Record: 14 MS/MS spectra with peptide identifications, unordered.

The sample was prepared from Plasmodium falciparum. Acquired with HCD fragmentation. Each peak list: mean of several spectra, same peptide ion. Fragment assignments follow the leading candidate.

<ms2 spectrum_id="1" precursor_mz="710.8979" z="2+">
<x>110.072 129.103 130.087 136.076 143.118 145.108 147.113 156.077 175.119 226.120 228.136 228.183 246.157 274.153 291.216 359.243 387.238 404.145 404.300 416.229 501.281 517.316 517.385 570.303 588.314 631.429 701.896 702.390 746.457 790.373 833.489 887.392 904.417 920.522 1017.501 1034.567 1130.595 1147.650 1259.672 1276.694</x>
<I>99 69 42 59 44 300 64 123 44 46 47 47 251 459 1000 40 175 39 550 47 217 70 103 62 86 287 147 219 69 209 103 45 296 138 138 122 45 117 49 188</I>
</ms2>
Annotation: y1 = 291.22, y2 = 404.30, y3 = 517.39, y4 = 631.43, y5 = 746.46, y6 = 833.49, y7 = 920.52, y8 = 1034.57, y9 = 1147.65, b1 = 274.15, b2 = 387.24, b3 = 501.28, b4 = 588.31, b6 = 790.37, b7 = 904.42, b8 = 1017.50, b9 = 1130.60, b4-H2O = 570.30, b7-NH3 = 887.39, a1 = 246.16, a2 = 359.24, precursor-H2O++ = 701.90, precursor-NH3++ = 702.39, LN internal = 228.14, NSSD internal = 404.15, intact tag = 145.11
Proposed sequence: (+144.10)-ELNSSDNIIK(+144.10)
Match probability: 99%
Backbone bonds with an ion: 9 of 9

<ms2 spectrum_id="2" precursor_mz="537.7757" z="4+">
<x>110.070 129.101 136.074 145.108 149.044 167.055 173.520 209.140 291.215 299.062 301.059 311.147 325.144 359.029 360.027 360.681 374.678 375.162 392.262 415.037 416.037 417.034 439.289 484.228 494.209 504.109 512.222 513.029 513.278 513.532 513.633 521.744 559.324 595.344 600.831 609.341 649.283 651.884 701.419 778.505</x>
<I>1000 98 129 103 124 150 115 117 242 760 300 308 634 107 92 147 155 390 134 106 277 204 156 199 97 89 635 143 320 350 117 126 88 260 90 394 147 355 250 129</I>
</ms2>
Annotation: y1 = 291.22, y2 = 392.26, y4 = 778.51, y5++ = 439.29, b2 = 375.16, b3 = 512.22, b4 = 649.28, b4++ = 325.14, b5++ = 374.68, y8-H3PO4++ = 595.34, y9-H3PO4++ = 651.88, y10-H3PO4++ = 701.42, b3-H2O = 494.21, a3 = 484.23, precursor-H3PO4++++ = 513.28, imm(H) = 110.07, intact tag = 145.11, precursor-H3PO4++++ 13C = 513.53
Proposed sequence: (+144.10)-DDHHVIS(+79.97)NEVNK(+144.10)TK(+144.10)
Match probability: 99%
Backbone bonds with an ion: 8 of 13

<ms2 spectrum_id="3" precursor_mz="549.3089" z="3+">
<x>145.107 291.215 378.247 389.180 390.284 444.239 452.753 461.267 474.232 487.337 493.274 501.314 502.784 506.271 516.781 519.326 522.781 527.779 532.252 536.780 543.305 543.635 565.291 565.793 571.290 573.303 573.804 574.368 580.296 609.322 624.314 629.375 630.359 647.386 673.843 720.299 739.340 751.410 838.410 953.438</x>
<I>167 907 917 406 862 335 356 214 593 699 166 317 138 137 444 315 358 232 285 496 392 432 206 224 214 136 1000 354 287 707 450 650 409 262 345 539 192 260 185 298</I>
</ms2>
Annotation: y1 = 291.22, y2 = 390.28, y3 = 487.34, y4 = 574.37, y8++ = 493.27, y9++ = 629.38, b2 = 389.18, b5++ = 444.24, b7++ = 536.78, b8++ = 580.30, b7-H2O++ = 527.78, b8-H2O++ = 571.29, precursor-H2O+++ = 543.31, precursor-NH3+++ = 543.64, intact tag = 145.11
Proposed sequence: (+144.10)-EDK(+144.10)PEGQSPVK(+144.10)
Match probability: 99%
Backbone bonds with an ion: 7 of 10

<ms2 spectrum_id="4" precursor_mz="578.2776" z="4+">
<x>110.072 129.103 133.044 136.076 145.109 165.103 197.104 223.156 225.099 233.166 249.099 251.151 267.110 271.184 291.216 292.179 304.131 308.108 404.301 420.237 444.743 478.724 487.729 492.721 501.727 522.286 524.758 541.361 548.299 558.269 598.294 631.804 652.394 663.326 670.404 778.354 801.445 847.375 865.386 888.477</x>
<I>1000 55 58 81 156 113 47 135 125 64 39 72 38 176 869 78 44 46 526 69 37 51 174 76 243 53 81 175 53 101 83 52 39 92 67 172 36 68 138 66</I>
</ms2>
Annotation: y1 = 291.22, y2 = 404.30, y3 = 541.36, y3++ = 271.18, y4 = 670.40, y5 = 801.45, y6 = 888.48, y6++ = 444.74, y7++ = 524.76, y8++ = 598.29, b1 = 292.18, b2 = 420.24, b3 = 548.30, b4 = 663.33, b5 = 778.35, b6 = 865.39, b7++ = 501.73, b8++ = 558.27, b9++ = 631.80, y4-H2O = 652.39, b6-H2O = 847.38, b7-H2O++ = 492.72, SH-CO internal = 197.10, HI-CO internal = 223.16, SH internal = 225.10, EH-H2O internal = 249.10, HI internal = 251.15, EH internal = 267.11, FC(+57.02) internal = 308.11, imm(H) = 110.07, imm(C(cam)) = 133.04, intact tag = 145.11
Proposed sequence: (+144.10)-FQQDDSHIFC(+57.02)SMEHIK(+144.10)
Match probability: 99%
Backbone bonds with an ion: 15 of 15

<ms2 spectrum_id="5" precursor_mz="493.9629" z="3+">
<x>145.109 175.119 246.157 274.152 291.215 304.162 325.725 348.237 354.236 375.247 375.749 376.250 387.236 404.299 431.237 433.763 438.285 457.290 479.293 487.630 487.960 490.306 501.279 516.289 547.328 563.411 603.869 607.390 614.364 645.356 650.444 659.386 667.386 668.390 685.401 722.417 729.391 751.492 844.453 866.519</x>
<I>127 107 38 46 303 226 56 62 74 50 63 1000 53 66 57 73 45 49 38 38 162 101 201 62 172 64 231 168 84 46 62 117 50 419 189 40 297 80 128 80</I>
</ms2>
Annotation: y1 = 291.22, y2 = 563.41, y3 = 650.44, y3++ = 325.73, y4 = 751.49, y4++ = 376.25, y5 = 866.52, y5++ = 433.76, y6++ = 490.31, y7++ = 547.33, y8++ = 603.87, b1 = 274.15, b2 = 387.24, b3 = 501.28, b4 = 614.36, b5 = 729.39, a1 = 246.16, precursor-H2O+++ = 487.96, intact tag = 145.11
Proposed sequence: (+144.10)-ELNIDTSK(+144.10)K(+144.10)
Match probability: 99%
Backbone bonds with an ion: 8 of 8

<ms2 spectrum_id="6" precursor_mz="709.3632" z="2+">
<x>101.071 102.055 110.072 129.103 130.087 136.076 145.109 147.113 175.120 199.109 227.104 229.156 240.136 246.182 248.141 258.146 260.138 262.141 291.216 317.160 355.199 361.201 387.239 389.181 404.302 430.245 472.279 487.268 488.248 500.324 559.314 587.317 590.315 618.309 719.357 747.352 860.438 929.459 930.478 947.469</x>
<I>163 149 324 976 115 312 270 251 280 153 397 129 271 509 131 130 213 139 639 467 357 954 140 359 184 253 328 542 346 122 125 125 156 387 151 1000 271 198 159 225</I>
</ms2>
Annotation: y1 = 175.12, y2 = 361.20, y7 = 930.48, b1 = 260.14, b2 = 389.18, b3 = 488.25, b4 = 587.32, imm(Q) = 101.07, imm(E) = 102.06, intact tag = 145.11
Proposed sequence: (+144.10)-DEVVQNIDWR
Match probability: 99%
Backbone bonds with an ion: 6 of 9

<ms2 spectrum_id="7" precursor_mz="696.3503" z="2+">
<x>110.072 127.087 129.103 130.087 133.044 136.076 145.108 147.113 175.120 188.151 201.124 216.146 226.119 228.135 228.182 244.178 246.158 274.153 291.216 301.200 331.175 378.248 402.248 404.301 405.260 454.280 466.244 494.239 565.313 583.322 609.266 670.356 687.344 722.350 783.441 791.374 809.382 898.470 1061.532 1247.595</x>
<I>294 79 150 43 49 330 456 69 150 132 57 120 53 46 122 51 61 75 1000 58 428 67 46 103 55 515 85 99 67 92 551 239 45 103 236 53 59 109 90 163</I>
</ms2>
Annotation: y1 = 291.22, y2 = 454.28, y3 = 583.32, y4 = 670.36, y5 = 783.44, y6 = 898.47, y7 = 1061.53, b1 = 216.15, b2 = 331.18, b3 = 494.24, b4 = 609.27, b5 = 722.35, b6 = 809.38, y3-H2O = 565.31, b6-H2O = 791.37, a1 = 188.15, a3 = 466.24, precursor-H2O++ = 687.34, LS internal = 201.12, imm(Y) = 136.08, intact tag = 145.11
Proposed sequence: (+144.10)-ADYDLSEYK(+144.10)
Match probability: 99%
Backbone bonds with an ion: 8 of 8

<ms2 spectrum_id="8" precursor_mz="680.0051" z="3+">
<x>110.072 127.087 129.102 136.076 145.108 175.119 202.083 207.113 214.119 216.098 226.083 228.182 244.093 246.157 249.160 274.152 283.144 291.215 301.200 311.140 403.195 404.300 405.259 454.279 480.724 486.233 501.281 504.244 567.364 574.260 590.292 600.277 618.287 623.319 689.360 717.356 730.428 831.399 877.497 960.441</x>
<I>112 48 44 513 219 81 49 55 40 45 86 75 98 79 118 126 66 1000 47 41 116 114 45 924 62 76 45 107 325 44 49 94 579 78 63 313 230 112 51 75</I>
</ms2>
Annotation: y1 = 291.22, y2 = 454.28, y3 = 567.36, y4 = 730.43, y5 = 877.50, b1 = 274.15, b2 = 403.20, b3 = 504.24, b4 = 618.29, b5 = 717.36, b6 = 831.40, b7 = 960.44, b3-H2O = 486.23, b4-H2O = 600.28, a1 = 246.16, a4 = 590.29, a5 = 689.36, NS internal = 202.08, NV internal = 214.12, TN internal = 216.10, NE-H2O internal = 226.08, NE internal = 244.09, FY-CO internal = 283.14, FY internal = 311.14, imm(Y) = 136.08, intact tag = 145.11
Proposed sequence: (+144.10)-EETNVNENSFYIYK(+144.10)
Match probability: 99%
Backbone bonds with an ion: 12 of 13

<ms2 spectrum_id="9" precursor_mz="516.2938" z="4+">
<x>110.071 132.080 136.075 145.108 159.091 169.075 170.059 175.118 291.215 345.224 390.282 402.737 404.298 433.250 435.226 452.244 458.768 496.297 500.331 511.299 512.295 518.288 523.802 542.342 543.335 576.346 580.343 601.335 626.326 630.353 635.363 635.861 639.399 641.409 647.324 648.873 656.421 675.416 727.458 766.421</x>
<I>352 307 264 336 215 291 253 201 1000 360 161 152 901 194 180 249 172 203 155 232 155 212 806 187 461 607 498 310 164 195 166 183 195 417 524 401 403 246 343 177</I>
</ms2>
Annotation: y1 = 175.12, y4++ = 345.22, y5++ = 402.74, y7++ = 523.80, y8++ = 580.34, y9++ = 648.87, b5 = 766.42, b6++ = 452.24, a3 = 496.30, IEDK(+144.10) internal = 630.35, imm(H) = 110.07, intact tag = 145.11
Proposed sequence: (+144.10)-ELHIEHIIEDK(+144.10)IER
Match probability: 90%
Backbone bonds with an ion: 6 of 13

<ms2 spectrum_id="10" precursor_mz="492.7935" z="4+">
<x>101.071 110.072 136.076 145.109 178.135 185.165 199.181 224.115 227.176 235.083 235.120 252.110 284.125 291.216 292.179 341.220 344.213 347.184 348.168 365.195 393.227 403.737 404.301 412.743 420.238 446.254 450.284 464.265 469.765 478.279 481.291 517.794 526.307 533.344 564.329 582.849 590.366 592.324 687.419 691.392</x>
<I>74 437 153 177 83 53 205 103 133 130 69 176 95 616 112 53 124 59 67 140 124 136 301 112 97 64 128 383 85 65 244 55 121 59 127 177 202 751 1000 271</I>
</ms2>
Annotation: y1 = 291.22, y2 = 404.30, y3 = 533.34, y4 = 590.37, y5 = 687.42, y5++ = 344.21, y6++ = 412.74, y7++ = 469.77, y8++ = 526.31, y9++ = 582.85, b1 = 292.18, b2 = 393.23, b3 = 464.27, b4 = 592.32, b5 = 691.39, y6-H2O++ = 403.74, y8-NH3++ = 517.79, b3-H2O = 446.25, a4 = 564.33, II-CO internal = 199.18, NH-CO internal = 224.12, II internal = 227.18, HP internal = 235.12, NH internal = 252.11, PGE internal = 284.13, QVI internal = 341.22, LNH internal = 365.20, ILNH internal = 478.28, imm(Q) = 101.07, imm(H) = 110.07, intact tag = 145.11
Proposed sequence: (+144.10)-FTAQVIILNHPGEIK(+144.10)
Match probability: 99%
Backbone bonds with an ion: 14 of 14

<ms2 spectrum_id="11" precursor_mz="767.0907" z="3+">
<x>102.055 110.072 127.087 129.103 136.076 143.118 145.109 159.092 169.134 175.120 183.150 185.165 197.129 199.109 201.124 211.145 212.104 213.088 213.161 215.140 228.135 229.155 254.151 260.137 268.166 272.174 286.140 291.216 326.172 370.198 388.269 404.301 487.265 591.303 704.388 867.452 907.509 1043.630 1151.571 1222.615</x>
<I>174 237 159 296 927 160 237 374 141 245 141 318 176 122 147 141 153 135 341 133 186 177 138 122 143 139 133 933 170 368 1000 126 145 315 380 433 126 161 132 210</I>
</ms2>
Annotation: y1 = 291.22, y2 = 388.27, b4 = 591.30, b5 = 704.39, b6 = 867.45, PVA internal = 268.17, imm(E) = 102.06, imm(Y) = 136.08, intact tag = 145.11
Proposed sequence: (+144.10)-ANNFIYPVASSFIETIPK(+144.10)
Match probability: 90%
Backbone bonds with an ion: 5 of 17

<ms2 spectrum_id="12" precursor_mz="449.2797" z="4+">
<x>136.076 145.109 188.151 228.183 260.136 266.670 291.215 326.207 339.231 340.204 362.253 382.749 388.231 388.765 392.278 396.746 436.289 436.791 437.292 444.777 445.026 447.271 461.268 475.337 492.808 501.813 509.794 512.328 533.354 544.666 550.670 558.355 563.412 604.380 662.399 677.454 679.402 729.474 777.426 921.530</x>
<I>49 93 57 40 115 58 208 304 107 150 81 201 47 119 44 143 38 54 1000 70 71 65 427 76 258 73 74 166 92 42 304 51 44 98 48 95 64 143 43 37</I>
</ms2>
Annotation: y1 = 291.22, y2 = 563.41, y3 = 677.45, y3++ = 339.23, y4++ = 388.77, y5++ = 437.29, y6++ = 501.81, y7++ = 558.36, y9+++ = 512.33, b1 = 260.14, b2++ = 266.67, b3 = 679.40, b3++ = 340.20, b4++ = 396.75, b5 = 921.53, b5++ = 461.27, b6++ = 509.79, y6-H2O++ = 492.81, b4-NH3++ = 388.23, precursor-H2O++++ = 444.78, precursor-NH3++++ = 445.03, K(+144.10)FL internal = 533.35, K(+144.10)FLE internal = 662.40, intact tag = 145.11
Proposed sequence: (+144.10)-DK(+144.10)FLEPVNK(+144.10)K(+144.10)
Match probability: 99%
Backbone bonds with an ion: 9 of 9

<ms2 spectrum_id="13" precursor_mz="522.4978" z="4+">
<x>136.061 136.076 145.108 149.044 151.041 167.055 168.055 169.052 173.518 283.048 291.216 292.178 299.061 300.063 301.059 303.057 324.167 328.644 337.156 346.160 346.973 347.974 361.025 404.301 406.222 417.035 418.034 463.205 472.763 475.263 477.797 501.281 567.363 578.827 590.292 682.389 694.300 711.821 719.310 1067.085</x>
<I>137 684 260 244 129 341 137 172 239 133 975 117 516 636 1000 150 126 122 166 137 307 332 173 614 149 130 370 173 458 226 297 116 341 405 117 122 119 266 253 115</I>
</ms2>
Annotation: y1 = 291.22, y2 = 404.30, y3 = 567.36, y4 = 682.39, y5++ = 477.80, y7++ = 578.83, b1 = 292.18, b2 = 406.22, b5-H3PO4 = 719.31, b9-H2O++ = 694.30, b10-H3PO4++ = 711.82, DSK(+144.10) internal = 475.26, DSK(+144.10)D internal = 590.29, imm(Y) = 136.08, intact tag = 145.11
Proposed sequence: (+144.10)-FNES(+79.97)DNDSK(+144.10)DYLK(+144.10)
Match probability: 90%
Alternatives: (+144.10)-FNESDNDS(+79.97)K(+144.10)DYLK(+144.10) [10%]
Backbone bonds with an ion: 8 of 12

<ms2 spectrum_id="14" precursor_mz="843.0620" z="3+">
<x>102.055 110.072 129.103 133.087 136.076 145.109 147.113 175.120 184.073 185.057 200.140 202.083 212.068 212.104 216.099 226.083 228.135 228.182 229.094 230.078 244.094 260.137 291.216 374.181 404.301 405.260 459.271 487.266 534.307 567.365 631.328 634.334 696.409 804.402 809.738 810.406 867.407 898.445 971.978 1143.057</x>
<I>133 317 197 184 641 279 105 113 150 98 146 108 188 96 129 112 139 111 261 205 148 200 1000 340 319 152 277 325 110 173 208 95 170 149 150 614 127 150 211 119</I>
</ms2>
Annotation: y1 = 291.22, y2 = 404.30, y3 = 567.37, y4 = 696.41, b1 = 260.14, b2 = 374.18, b3 = 487.27, b4 = 634.33, y13-H3PO4++ = 898.45, y14-H3PO4++ = 971.98, b9-H3PO4++ = 631.33, b13-H3PO4++ = 867.41, a3 = 459.27, precursor-H3PO4+++ = 810.41, NI-CO internal = 200.14, DN-CO internal = 202.08, NE-CO internal = 216.10, NE-H2O internal = 226.08, NI internal = 228.14, DN internal = 230.08, NE internal = 244.09, imm(E) = 102.06, imm(Y) = 136.08, intact tag = 145.11
Proposed sequence: (+144.10)-DNIFGNK(+144.10)S(+79.97)DNENDEYLK(+144.10)
Match probability: 99%
Backbone bonds with an ion: 8 of 16